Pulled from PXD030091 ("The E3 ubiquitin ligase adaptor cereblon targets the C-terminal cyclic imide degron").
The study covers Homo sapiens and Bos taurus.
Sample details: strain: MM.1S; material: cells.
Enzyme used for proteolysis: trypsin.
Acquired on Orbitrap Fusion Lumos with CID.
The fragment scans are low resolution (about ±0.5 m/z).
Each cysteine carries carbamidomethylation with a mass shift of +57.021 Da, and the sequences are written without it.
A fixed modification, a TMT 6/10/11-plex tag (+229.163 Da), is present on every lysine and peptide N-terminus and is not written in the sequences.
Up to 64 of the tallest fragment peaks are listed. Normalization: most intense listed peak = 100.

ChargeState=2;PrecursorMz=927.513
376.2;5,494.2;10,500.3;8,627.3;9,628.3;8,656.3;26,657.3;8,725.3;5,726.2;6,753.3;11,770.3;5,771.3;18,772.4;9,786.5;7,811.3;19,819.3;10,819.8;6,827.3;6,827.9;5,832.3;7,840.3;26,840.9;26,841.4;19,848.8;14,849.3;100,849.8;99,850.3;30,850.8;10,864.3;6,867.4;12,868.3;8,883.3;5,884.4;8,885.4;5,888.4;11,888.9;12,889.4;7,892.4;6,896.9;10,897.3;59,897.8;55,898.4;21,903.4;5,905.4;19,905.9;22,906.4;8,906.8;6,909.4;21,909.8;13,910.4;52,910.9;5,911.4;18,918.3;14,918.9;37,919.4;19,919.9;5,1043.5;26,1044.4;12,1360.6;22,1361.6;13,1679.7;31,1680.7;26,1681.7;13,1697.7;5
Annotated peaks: 494.2 y3 +YRR | 811.3 y6 +STE | 786.5 b3 +QAK | 1043.5 b5 +QE | 1360.6 b8 +STE | 1679.7 b10 +YR | 840.3 b10++ | 897.3 b4-NH3 | 918.3 p-H2O++ | 1044.4 b5 13C | 1361.6 b8 13C | 1680.7 b10 13C
Proposed sequence: QAKQESTEYRR
Conf.: 0.90
Modified residues: only the fixed ones; Formula: C73[13C]8H134N22[15N]2O25; Calculated mass: 1853.0161 Da; Protein match: Vimentin (VIM, P08670); Residues: 311-321; Measured neutral mass: 1853.011 Da